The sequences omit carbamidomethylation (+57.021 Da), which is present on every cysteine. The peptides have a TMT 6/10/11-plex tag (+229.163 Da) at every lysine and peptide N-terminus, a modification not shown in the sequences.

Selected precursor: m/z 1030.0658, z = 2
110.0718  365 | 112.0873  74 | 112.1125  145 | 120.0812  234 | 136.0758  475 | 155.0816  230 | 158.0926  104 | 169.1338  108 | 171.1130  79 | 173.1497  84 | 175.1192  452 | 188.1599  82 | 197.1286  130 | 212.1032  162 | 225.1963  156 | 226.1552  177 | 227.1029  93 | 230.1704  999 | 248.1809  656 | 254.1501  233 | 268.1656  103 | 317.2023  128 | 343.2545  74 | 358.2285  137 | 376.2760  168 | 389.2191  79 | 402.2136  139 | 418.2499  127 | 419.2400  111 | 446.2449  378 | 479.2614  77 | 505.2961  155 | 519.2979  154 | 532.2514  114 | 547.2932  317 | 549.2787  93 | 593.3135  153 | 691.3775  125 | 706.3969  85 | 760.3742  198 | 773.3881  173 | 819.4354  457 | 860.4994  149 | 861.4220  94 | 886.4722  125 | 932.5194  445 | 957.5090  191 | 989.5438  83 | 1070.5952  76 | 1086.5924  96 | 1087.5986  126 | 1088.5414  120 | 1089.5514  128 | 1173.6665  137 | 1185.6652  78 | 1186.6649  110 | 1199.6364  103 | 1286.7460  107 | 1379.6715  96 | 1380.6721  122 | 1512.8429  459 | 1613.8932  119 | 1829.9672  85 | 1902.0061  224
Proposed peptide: SETPELAIEISLQPFR (confidence 99%)
Molecular formula: C90[13C]4H152N21[15N]O29
Bonds covered: 11 of 15
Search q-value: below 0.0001
Protein: Uroporphyrinogen decarboxylase (hemE, P16891)
Residues: 51-66
Organism: Synechococcus elongatus
Neutral mass: 2058.117 Da
Residues whose order the peaks leave open: P4-E5, I10-L12, P14-F15
What each peak is: 230.1704 intact tag, 1512.8429 b12, 175.1192 y1, 446.2449 b2, 547.2932 b3, 120.0812 imm F, 957.5090 b7, 773.3881 b5, 519.2979 a3, 860.4994 y7, 402.2136 y3-NH3, 1173.6665 y10, 317.2023 b1, 418.2499 a2, 886.4722 b6, 1613.8932 y14, 419.2400 y3, 1286.7460 y11, 158.0926 y1-NH3, 1199.6364 b9, 989.5438 y8, 1070.5952 b8, 112.0873 imm R-NH3

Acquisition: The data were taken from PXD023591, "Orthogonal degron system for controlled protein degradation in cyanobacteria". Taxonomy: Synechococcus elongatus PCC 7942 = FACHB-805. Acetone precipitation, TFE-assisted reduction/alkylation, trypsin/LysC digestion, C18 StageTip cleanup, TMT labelling and pooling; nanoLC C18 125-min gradient on Q Exactive HF-X, top-15 HCD DDA. enzyme=trypsin.